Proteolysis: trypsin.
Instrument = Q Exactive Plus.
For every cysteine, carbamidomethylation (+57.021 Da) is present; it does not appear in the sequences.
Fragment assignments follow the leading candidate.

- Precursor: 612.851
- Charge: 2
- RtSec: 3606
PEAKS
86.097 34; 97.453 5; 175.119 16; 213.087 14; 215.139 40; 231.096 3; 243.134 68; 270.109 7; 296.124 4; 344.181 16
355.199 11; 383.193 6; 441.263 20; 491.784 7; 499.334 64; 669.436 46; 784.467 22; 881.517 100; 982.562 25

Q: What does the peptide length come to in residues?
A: It contains 11 residues.

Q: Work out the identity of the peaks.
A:
175.119 → y1
499.334 → y4
669.436 → y6
784.467 → y7
881.517 → y8
441.263 → y8 2+
982.562 → y9
491.784 → y9 2+
243.134 → b2
344.181 → b3
215.139 → a2
213.087 → internal-PD
231.096 → internal-ET
270.109 → internal-PDG
383.193 → internal-PDGI
86.097 → immonium L/I

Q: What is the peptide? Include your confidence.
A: IETPDGIPVKR [firm, 99%]

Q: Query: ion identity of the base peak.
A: It is y8 at m/z 881.517: the last 8 residues (PDGIPVKR), charge 1+.